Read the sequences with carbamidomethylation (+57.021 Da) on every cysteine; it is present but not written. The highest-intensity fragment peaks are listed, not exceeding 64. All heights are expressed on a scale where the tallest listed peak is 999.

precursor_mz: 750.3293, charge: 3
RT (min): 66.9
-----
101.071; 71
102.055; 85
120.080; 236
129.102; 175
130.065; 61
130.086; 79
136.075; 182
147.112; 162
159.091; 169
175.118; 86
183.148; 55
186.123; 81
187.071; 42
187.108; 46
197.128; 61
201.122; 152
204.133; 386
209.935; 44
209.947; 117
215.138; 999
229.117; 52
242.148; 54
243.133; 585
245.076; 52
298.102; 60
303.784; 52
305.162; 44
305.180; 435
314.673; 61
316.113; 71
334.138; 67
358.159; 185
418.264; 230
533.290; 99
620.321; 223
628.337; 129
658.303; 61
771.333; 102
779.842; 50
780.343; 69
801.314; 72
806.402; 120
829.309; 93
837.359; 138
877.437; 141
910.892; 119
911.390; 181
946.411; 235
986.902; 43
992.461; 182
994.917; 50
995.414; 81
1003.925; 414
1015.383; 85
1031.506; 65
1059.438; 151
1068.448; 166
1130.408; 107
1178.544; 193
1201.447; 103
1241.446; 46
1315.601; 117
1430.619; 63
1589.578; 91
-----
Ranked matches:
1) IEDAFDQDHWDAWSDLTGK | 0.99
PTMs: none; Molecular formula: C100H137N25O35; Calculated mass: 2247.9709 Da; Matched intensity: 82%; Bonds covered: 18 of 18; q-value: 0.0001; Termini: one end was not made by the enzyme; Order not shown by the fragments: none
Peak identities: y1 147.112 | y2 204.133 | y3 305.180 | y4 418.264 | y5 533.290 | y6 620.321 | y7 806.402 | y8 877.437 | y9 992.461 | y10 1178.544 | y11 1315.601 | y11^2 658.303 | y12 1430.619 | y13^2 779.842 | y14^2 837.359 | y15^2 910.892 | y16^2 946.411 | y17^2 1003.925 | y18^2 1068.448 | b2 243.133 | b3 358.159 | y1-H2O 129.102 | y1-NH3 130.086 | y2-H2O 186.123 | y2-NH3 187.108 | y4-NH3^2 201.122 | y13-NH3^2 771.333 | y17-H2O^2 994.917 | y17-NH3^2 995.414 | y18-H2O^2 1059.438 | a2 215.138 | int(DA) 187.071 | int(DL) 229.117 | int(ED) 245.076 | int(EDA-H2O) 298.102 | int(EDA) 316.113 | int(DAF) 334.138 | Imm-Q 101.071 | Imm-E 102.055 | Imm-F 120.080 | Imm-W 159.091 | y13^2 isotope 780.343 | y15^2 isotope 911.390

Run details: Origin (species): Actinia fragacea. Recorded for this sample: extract: SDT buffer protein extract, trypsin digest. The digest was prepared with trypsin. Instrument: Q Exactive HF, HCD.